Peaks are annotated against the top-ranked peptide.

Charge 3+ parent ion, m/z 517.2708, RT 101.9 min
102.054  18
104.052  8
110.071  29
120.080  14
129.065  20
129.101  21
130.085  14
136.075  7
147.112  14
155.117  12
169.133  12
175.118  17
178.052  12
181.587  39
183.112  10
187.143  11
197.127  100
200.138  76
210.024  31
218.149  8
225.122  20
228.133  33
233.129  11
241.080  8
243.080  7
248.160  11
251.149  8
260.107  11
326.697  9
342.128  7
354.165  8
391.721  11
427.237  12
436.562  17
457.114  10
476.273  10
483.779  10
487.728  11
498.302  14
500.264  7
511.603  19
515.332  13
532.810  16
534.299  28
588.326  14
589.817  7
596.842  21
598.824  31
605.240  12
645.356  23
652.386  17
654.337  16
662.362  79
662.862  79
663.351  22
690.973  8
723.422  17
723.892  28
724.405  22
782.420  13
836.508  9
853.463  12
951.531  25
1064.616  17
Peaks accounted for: y1 +K = 147.11 | y2 +T = 248.16 | y4 +HL = 498.30 | y6 +HF = 782.42 | y6^2 = 391.72 | y7 +A = 853.46 | y7^2 = 427.24 | y8^2 +L = 483.78 | y9^2 +T = 534.30 | y10^2 +E = 598.82 | y11^2 +E = 663.35 | b2 +[Gln->pyro-Glu]-QI = 225.12 | b3 +E = 354.17 | y1-18 = 129.10 | y1-17 = 130.09 | y10-18^2 = 589.82 | y11-18^2 = 654.34 | a2 = 197.13 | precursor-17^3 = 511.60 | imm E = 102.05 | imm H = 110.07 | imm F = 120.08
Plausible peptides:
  [Gln->pyro-Glu]-QIEETLAHFHLTK (0.99)
Modified residues: cyclisation to pyroglutamate on the N-terminus
Formula: C71H108N18O21
Calculated mass: 1548.7936 Da
Intensity explained: 35%
Cleavages seen: 9 of 12
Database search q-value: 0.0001
Protein's organism: Homo sapiens
Observed mass: 1548.791 Da

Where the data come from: The specimen is from Homo sapiens. Conditions of this sample: material: sural nerve tissue, fresh frozen; extract: RIPA buffer then 8 M urea, Bullet Blender; dose: 600 µg tissue. Protease used: trypsin. Fragmentation by HCD; spectra measured on Orbitrap Eclipse.